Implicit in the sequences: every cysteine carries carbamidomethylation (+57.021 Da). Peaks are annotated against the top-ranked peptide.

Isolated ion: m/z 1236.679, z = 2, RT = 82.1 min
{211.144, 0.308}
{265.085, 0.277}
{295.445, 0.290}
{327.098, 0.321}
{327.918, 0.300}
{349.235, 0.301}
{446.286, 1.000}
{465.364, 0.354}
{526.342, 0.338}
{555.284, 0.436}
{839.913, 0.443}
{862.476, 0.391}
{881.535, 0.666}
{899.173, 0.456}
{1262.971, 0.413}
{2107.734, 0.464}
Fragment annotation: 349.235 is y3, 446.286 is y4, 881.535 is y9
Interpretation: GIPLATGDTSPEPELLPGAPLPPPK(+8) [60%]
Measured neutral mass: 2471.343 Da

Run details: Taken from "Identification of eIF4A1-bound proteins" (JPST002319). The sample was obtained from Homo sapiens. SILAC labelling (light naive, heavy SBP-eIF4A1); streptavidin pulldown from lysates; pulldowns pooled; LC-MS/MS on Q Exactive. Experimental condition: strain: HEK293; material: cells; extract: streptavidin pulldown; silac mix: light naive cells vs heavy SBP-tagged eIF4A1-expressing cells. Enzymatic digestion was performed using trypsin. Run on Q Exactive.